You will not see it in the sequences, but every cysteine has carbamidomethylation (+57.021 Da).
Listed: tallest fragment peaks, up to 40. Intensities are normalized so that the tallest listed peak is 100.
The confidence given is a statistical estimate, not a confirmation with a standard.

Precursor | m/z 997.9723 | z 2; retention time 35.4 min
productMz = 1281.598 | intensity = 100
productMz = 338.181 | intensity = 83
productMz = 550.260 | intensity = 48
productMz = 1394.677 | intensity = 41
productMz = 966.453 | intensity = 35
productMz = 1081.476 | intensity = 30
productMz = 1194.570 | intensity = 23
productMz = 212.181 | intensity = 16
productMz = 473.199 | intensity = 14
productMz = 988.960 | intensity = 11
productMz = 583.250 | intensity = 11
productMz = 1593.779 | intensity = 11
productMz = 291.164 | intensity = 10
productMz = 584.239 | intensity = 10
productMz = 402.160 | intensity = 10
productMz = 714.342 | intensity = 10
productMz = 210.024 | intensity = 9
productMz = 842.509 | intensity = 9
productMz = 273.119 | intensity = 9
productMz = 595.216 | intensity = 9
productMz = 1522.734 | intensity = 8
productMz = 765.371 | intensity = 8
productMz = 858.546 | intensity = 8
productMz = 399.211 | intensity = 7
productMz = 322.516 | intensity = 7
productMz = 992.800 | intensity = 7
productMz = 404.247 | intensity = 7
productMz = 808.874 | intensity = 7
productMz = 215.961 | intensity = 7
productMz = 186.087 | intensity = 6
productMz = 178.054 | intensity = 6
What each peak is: 1281.60 = y11, 338.18 = y2, 550.26 = y4, 1394.68 = y12, 966.45 = y8, 1081.48 = y9, 1194.57 = y10, 473.20 = b5, 988.96 = prec-H2O 2+, 583.25 = b6-H2O, 1593.78 = y14, 402.16 = b4, 714.34 = b7, 273.12 = b3, 1522.73 = y13
Call: TGNEAQISIDSNSKPDYR
Est. probability: 99%
PTMs: none
Calculated mass: 1993.9341 Da
Mass error: -2.0 ppm
Cleavages seen: 10 of 17
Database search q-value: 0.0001
Precursor neutral mass: 1993.930 Da

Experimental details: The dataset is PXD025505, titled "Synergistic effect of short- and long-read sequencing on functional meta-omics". The sample: organism: human gut metagenome; material: feces; clinical group: healthy; extract: protein fraction from sequential DNA/RNA/protein extraction, in-gel tryptic digest. The protease used was trypsin. Tandem mass spectra were obtained on Q Exactive HF.